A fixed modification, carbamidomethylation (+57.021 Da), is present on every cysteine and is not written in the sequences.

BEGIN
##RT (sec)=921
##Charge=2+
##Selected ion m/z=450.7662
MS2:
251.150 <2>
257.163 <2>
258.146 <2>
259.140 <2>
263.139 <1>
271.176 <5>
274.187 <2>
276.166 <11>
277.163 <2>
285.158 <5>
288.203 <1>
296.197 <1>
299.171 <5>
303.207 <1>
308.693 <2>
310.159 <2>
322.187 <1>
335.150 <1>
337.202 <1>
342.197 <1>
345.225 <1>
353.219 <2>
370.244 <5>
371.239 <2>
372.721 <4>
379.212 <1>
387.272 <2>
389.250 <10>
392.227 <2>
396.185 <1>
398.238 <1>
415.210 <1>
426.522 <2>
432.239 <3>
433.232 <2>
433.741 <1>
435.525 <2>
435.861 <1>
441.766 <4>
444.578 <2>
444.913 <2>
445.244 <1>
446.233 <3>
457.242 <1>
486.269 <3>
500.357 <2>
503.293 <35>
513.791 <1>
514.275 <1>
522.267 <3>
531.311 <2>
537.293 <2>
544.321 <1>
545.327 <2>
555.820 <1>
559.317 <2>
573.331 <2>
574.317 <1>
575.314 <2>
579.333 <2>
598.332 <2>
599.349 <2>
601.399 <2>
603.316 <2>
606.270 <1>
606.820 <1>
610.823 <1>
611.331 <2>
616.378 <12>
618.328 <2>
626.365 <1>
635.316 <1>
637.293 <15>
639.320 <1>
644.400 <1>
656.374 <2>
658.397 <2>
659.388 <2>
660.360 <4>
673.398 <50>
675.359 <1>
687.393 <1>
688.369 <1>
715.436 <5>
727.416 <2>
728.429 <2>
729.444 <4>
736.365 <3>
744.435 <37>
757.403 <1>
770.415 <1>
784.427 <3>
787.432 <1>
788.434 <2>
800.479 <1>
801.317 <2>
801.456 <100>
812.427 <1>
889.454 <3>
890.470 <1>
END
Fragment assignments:
- y2-NH3, 259.140
- y2, 276.166
- b4, 285.158
- int GAGL, 299.171
- y5 2+, 308.693
- y6 2+, 337.202
- a5, 370.244
- y3-H2O, 371.239
- y7 2+, 372.721
- y3, 389.250
- y8-H2O 2+, 392.227
- b5, 398.238
- p-H2O 2+, 441.766
- y4-NH3, 486.269
- y4, 503.293
- y5-NH3, 599.349
- y5, 616.378
- y6-NH3, 656.374
- y6, 673.398
- y7, 744.435
- y8-NH3, 784.427
- y8, 801.456
Candidates, best first:
* VGAGLNITR: 99%
PTMs: none
Matched intensity: 66%
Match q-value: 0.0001
Measured neutral mass: 899.518 Da
Residues the ladder does not order: T8-R9

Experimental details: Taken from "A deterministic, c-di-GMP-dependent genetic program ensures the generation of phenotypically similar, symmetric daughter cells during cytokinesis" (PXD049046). Sample: Myxococcus xanthus. Conditions of this sample: material: cells; treatment: biotin 100 µM and cephalexin 35 µg/ml; time: 4 h; medium: 1% CTT liquid medium; extract: streptavidin enrichment of biotinylated proteins, on-bead tryptic digest. The proteins underwent trypsin digestion. Setup: Orbitrap Exploris 480, HCD.